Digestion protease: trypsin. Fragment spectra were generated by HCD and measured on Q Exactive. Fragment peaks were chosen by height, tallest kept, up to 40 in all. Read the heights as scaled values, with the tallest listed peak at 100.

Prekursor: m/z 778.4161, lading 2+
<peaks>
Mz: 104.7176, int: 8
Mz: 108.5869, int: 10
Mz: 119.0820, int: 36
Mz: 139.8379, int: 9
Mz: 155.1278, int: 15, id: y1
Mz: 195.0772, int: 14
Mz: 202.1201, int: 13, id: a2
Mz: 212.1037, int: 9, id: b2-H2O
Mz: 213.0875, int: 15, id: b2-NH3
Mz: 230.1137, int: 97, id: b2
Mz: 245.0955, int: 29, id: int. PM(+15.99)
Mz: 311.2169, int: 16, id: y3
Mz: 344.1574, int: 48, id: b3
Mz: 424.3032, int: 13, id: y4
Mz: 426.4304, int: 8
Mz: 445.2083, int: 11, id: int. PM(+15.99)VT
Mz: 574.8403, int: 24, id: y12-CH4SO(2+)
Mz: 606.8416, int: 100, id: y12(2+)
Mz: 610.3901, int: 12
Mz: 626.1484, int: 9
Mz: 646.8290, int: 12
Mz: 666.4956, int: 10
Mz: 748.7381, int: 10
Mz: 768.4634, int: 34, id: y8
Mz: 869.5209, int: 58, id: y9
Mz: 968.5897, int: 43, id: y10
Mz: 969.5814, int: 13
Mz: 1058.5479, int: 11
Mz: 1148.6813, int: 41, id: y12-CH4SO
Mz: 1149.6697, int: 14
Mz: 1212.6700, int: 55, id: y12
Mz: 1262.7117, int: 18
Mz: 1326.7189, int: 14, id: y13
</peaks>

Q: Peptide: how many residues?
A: 15 residues in total.

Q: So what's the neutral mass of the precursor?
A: From (m/z − 1.00728) × 2 we get 1554.818 Da.

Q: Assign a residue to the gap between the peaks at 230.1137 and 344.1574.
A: Spacing 114.0437 -> asparagine (N), residue mass 114.0429.

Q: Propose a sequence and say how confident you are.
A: TQNPM(+15.99)VTGTSVLGVK(+8.01) (99%)

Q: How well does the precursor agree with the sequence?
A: Calc. m/z 778.4156, error +0.6 ppm.